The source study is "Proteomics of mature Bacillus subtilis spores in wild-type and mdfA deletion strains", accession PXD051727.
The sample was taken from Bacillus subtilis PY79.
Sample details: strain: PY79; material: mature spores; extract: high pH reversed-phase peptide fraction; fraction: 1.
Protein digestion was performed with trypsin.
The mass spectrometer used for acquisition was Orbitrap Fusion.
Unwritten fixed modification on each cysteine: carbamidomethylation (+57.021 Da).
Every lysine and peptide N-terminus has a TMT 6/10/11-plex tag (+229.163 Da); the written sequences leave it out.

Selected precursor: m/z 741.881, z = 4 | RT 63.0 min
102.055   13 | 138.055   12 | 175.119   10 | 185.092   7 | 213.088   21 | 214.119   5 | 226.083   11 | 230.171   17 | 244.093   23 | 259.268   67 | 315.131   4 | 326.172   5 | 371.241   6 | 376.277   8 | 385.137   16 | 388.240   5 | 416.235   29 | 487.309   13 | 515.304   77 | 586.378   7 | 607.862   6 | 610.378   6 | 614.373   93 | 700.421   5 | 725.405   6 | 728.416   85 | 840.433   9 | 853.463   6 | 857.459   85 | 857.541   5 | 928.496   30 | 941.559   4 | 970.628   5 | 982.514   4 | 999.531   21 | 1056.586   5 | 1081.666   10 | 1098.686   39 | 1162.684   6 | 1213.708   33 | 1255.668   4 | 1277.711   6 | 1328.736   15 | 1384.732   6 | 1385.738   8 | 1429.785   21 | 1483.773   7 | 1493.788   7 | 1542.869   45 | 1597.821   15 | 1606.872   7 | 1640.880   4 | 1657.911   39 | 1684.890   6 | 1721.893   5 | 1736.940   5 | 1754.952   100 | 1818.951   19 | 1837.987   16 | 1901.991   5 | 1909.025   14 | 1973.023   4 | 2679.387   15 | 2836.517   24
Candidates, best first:
1) GEVVNEAAM[Oxidation]PDLTDDQLKELM[Oxidation]R | 0.99
Explained intensity: 75%; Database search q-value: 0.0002; Protein's organism: Bacillus subtilis; Measured neutral mass: 2963.495 Da
Ion assignments:
* 1754.95 = y13-CH4SO
* 614.37 = b4
* 857.46 = b6
* 728.42 = b5
* 515.30 = b3
* 1542.87 = y11-CH4SO
* 1098.69 = y7-CH4SO
* 1213.71 = y8-CH4SO
* 928.50 = b7
* 416.24 = b2
* 244.09 = int(NE)
* 999.53 = b8
* 1429.79 = y10-CH4SO
* 213.09 = int(PD)
* 1818.95 = y13
* 230.17 = cleaved tag
* 1328.74 = y9-CH4SO
* 487.31 = a3
* 102.06 = imm(E)
* 226.08 = int(NE-H2O)
* 175.12 = y1
* 840.43 = b6-NH3
* 1606.87 = y11
* 586.38 = a4
* 185.09 = int(PD-CO)
* 1493.79 = y10
* 1162.68 = y7
* 371.24 = y3-CH4SO
* 1277.71 = y8
* 1721.89 = y12
* 326.17 = int(PDL)
* 700.42 = a5
* 970.63 = y6-CH4SO
* 1901.99 = y14-CH4SO
* 857.54 = y5-CH4SO
* 214.12 = int(VN)
* 388.24 = a2
* 1973.02 = y15-CH4SO
* 982.51 = b8-NH3
* 315.13 = int(NEA)